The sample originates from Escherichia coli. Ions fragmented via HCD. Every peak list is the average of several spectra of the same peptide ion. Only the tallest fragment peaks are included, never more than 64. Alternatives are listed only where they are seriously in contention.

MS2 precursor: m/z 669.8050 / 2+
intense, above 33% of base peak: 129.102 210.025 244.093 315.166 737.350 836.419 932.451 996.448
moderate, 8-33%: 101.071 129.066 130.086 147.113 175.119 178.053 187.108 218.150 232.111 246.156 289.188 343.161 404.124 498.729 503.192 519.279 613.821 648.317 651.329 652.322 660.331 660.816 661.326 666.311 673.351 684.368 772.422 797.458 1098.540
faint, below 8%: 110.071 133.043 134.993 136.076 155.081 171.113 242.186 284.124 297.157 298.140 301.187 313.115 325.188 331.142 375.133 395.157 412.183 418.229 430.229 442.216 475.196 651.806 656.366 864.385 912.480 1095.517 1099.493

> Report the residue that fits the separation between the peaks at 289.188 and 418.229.
Spacing 129.041 -> glutamate (E), residue mass 129.043.

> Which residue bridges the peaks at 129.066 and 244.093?
The gap amounts to 115.027; the matching residue is aspartate (D) at residue mass 115.027.

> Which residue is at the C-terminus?
Lysine [K].

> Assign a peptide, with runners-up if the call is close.
GADVC[Carbamidomethyl]VAM[Oxidation]TEAAK
Confidence in the match: 99%
Alternative assignments: none

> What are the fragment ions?
mz,ion
147.113,y1
218.150,y2
289.188,y3
418.229,y4
519.279,y5
666.311,y6
737.350,y7
836.419,y8
996.448,y9
498.729,y9^2
1095.517,y10
129.066,b2
244.093,b3
343.161,b4
503.192,b5
129.102,y1-18
130.086,y1-17
673.351,y7-64
772.422,y8-64
932.451,y9-64
101.071,a2
315.166,a4
475.196,a5
171.113,int. VA
331.142,int. C[Carbamidomethyl]VA
375.133,int. DVC[Carbamidomethyl]
133.043,Imm-C(cam)

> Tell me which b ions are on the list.
b2, b3, b4 and b5.